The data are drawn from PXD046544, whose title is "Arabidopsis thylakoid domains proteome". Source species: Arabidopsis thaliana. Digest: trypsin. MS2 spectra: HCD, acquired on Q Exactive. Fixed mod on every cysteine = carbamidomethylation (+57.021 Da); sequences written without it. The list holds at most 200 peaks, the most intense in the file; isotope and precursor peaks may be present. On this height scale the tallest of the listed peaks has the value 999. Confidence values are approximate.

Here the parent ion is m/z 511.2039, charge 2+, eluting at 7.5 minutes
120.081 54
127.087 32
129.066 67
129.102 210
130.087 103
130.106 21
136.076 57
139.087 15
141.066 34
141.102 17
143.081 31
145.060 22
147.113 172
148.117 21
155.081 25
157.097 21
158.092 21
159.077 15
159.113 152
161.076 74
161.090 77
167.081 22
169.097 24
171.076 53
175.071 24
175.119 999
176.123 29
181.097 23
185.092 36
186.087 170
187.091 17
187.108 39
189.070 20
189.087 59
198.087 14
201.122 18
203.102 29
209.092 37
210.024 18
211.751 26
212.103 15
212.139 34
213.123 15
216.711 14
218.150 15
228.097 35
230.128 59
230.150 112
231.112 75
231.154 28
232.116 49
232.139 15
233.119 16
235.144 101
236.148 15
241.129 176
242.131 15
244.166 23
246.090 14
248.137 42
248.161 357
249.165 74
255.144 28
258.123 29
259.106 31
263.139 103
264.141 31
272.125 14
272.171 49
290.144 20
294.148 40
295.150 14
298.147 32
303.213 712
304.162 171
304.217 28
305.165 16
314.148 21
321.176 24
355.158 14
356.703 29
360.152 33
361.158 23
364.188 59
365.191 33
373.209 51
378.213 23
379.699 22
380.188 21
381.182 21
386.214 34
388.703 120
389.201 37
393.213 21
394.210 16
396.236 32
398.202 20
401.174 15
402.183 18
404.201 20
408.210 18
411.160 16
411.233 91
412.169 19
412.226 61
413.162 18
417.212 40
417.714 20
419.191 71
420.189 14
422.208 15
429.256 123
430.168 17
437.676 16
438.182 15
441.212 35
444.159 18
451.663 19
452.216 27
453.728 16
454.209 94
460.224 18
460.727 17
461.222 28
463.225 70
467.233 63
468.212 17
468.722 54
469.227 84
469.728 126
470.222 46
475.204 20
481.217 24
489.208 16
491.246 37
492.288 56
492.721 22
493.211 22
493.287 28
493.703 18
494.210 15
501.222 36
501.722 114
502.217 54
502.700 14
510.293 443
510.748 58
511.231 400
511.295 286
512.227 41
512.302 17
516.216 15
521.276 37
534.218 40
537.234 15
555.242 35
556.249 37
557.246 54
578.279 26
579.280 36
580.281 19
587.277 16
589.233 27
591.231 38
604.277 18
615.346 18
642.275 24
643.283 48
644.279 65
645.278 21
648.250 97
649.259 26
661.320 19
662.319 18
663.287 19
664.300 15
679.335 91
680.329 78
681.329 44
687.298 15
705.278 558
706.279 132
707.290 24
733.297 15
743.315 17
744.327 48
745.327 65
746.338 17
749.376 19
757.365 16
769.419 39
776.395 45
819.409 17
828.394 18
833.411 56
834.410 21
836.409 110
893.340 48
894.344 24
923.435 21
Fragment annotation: 129.066 b_2, 158.092 a_3, 175.119 y_1, 176.123 y_1 isotope, 186.087 b_3, 187.091 b_3 isotope, 246.090 internal-GMG, 304.162 y_2, 305.165 y_2 isotope, 401.174 y_3-H2O, 413.162 b_6-H2O, 419.191 y_3, 534.218 y_4, 591.231 y_5, 648.250 y_6, 649.259 y_6 isotope, 705.278 y_7, 706.279 y_7 isotope, 893.340 y_9, 894.344 y_9 isotope
Sequence: GAGMGGGN[Deamidated]DER (near certain)
Modified residues: deamidation on N8
Elemental formula: C37H60N14O18S
Calculated monoisotopic mass: 1020.3931 Da
Precursor error: +0.2 ppm
Cleavages seen: 9 of 10
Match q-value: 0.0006
Precursor neutral mass: 1020.393 Da
Residues whose order the peaks leave open: G1-A2